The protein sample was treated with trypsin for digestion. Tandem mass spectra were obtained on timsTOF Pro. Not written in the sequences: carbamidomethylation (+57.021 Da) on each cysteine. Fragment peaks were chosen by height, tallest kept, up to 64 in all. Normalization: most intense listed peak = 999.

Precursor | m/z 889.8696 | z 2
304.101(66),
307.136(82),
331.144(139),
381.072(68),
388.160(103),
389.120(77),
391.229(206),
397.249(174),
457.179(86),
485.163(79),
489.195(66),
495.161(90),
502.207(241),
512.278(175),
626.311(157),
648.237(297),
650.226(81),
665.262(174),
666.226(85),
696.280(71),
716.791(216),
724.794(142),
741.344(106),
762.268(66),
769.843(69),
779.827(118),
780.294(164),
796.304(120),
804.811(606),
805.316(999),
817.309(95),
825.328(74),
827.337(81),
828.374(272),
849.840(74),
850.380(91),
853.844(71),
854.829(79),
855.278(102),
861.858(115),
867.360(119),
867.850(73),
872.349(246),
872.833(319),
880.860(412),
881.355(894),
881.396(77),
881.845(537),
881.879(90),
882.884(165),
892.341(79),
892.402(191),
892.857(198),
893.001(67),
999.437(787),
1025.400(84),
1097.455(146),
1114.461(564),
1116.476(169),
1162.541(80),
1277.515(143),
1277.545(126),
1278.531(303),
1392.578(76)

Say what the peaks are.
y3 +HLK 397.25 | y4 +D 512.28 | y5 +N 626.31 | y6 +D 741.34 | y7 +S 828.37 | y9 +GN 999.44 | y10 +D 1114.46 | y11 +Y 1277.52 | y12^2 +N 696.28 | y13^2 +G 724.79 | y14^2 +C 804.81 | b3 +GLC 331.14 | b4 +G 388.16 | b5 +N 502.21 | b6 +Y 665.26 | b7 +D 780.29 | y14-NH3^2 796.30 | b6-NH3 648.24 | b7-H2O 762.27 | precursor-H2O^2 880.86 | precursor-NH3^2 881.36 | internal CGNY 495.16 | y14^2 isotope 805.32

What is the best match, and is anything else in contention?
GLCGNYDGNSDNDHLK
Assignment confidence: almost certain
Runners-up: none close

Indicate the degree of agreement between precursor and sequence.
Computed m/z 889.8736, giving -4.5 ppm error.

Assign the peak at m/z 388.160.
The ion b4 accounts for m/z 388.160: the first 4 residues (GLCG), charge 1+.